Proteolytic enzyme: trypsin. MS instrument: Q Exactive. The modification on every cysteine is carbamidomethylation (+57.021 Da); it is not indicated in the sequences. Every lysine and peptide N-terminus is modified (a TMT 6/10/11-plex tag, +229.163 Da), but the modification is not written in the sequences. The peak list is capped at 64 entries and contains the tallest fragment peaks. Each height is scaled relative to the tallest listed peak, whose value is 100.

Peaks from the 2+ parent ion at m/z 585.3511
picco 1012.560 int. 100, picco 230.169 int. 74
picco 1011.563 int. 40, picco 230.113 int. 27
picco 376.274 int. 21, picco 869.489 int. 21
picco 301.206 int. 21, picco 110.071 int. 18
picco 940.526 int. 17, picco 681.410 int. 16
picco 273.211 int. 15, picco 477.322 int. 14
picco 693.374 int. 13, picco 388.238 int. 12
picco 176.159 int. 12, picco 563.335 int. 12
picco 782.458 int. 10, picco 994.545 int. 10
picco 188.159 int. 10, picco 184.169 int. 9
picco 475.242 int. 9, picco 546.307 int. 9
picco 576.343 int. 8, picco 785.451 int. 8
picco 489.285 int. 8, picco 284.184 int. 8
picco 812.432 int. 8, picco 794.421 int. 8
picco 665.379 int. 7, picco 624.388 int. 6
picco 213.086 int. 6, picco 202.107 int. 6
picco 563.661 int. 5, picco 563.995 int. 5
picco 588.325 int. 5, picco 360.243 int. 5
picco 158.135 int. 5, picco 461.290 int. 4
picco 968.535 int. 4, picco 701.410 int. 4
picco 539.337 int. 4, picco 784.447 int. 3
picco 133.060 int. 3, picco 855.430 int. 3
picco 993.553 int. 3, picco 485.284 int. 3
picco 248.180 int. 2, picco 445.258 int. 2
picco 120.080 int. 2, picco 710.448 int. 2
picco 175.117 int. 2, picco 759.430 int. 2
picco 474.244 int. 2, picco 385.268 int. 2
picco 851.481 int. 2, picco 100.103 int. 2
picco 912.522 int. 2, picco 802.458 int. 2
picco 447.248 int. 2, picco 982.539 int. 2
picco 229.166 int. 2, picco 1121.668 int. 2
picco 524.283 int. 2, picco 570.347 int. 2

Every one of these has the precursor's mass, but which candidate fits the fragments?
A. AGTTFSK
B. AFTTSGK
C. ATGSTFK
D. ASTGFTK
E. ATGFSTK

Result: D, ASTGFTK.

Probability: 99%
Fragment ions:
230.17	intact tag
376.27	y1
869.49	y6
301.21	b1
681.41	y4
273.21	a1
477.32	y2
693.37	b5
388.24	b2
782.46	y5
546.31	b4
576.34	precursor-H2O++
489.29	b3
794.42	b6
665.38	a5
624.39	y3
360.24	a2
461.29	a3
120.08	imm(F)
851.48	y6-H2O